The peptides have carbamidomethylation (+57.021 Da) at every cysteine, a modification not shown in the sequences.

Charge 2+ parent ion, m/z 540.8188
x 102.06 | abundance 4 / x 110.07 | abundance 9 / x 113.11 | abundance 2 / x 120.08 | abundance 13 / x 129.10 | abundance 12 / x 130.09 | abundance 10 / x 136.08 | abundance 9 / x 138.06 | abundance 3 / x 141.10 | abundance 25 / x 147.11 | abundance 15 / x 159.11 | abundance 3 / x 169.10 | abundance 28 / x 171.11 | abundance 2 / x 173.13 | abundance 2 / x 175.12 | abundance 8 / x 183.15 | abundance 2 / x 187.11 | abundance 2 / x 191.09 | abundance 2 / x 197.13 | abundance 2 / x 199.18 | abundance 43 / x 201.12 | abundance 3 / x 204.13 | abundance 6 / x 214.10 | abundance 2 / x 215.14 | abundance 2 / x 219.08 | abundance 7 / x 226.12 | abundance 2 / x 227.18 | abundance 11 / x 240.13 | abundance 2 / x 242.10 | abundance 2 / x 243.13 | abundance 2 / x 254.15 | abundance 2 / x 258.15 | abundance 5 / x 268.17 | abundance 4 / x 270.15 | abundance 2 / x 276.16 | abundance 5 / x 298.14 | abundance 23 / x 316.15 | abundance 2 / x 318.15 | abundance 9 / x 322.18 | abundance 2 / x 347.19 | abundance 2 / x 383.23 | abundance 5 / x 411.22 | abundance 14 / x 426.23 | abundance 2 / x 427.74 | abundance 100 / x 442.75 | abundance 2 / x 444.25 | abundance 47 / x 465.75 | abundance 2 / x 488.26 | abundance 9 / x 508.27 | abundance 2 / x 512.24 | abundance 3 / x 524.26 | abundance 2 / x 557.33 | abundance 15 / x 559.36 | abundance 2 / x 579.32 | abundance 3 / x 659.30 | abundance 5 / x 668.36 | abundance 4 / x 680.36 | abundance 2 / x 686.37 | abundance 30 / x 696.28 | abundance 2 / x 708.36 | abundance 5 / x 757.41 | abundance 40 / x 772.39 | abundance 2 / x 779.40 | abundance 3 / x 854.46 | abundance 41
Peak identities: 147.11 y1 +K, 276.16 y2 +E, 347.19 y3 +A, 444.25 y4 +P, 557.33 y5 +L, 686.37 y6 +Q(+0.98), 757.41 y7 +A, 854.46 y8 +P, 427.74 y8++, 227.18 b2 +LL, 129.10 y1-H2O, 130.09 y1-NH3, 258.15 y2-H2O, 426.23 y4-H2O, 668.36 y6-H2O, 199.18 a2, 141.10 int. PA-CO, 169.10 int. PA, 215.14 int. Q(+0.98)L-CO, 243.13 int. Q(+0.98)L, 298.14 int. PAQ(+0.98), 411.22 int. LPAQ(+0.98), 579.32 int. PAQ(+0.98)LPA, 102.06 immonium E
Putative peptide: LLPAQ(+0.98)LPAEK 99%
PTMs: deamidation on Q5 | Calculated mass: 1079.6227 Da | Precursor mass error: +0.4 ppm | Matched intensity: 76% | Protein match: Extracellular matrix protein 1 (ECM1, Q16610) | Protein positions: 91-100 | Protein's organism: Homo sapiens | Residues the ladder does not order: none

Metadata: The sample is from Homo sapiens. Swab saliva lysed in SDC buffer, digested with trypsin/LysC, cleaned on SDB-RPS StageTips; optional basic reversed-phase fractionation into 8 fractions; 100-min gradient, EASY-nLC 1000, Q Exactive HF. Recorded for this sample: material: saliva; clinical group: healthy; fraction: 2. Protein digestion was performed with trypsin. Peptides were fragmented with HCD.